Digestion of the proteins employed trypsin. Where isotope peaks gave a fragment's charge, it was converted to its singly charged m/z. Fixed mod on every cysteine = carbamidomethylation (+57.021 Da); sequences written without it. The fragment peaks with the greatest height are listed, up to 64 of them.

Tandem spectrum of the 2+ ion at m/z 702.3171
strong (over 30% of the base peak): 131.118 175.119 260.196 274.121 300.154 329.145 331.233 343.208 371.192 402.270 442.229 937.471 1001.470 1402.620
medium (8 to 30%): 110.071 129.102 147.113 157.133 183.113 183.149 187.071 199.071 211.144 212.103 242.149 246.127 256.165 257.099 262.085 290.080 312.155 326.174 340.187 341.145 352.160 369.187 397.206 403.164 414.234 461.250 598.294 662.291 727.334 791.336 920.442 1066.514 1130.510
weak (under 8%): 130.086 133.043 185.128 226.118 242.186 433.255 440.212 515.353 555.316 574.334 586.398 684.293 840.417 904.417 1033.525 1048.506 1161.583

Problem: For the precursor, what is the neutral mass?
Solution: 1402.620 Da = 2 × (m/z − 1.00728).

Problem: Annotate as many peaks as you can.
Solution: 133.043 C(cam) immonium, 175.119 y1, 246.127 a2, 274.121 b2, 300.154 int IEG, 340.187 int EPI, 343.208 y3, 397.206 int PIEG, 403.164 b3, 598.294 y6-CH4SO, 662.291 y6, 727.334 y7-CH4SO, 791.336 y7, 840.417 y8-CH4SO, 904.417 y8, 937.471 y9-CH4SO, 1001.470 y9, 1066.514 y10-CH4SO, 1130.510 y10

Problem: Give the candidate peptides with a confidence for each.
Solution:
* ICEPIEGM(+15.99)DPAR (99%)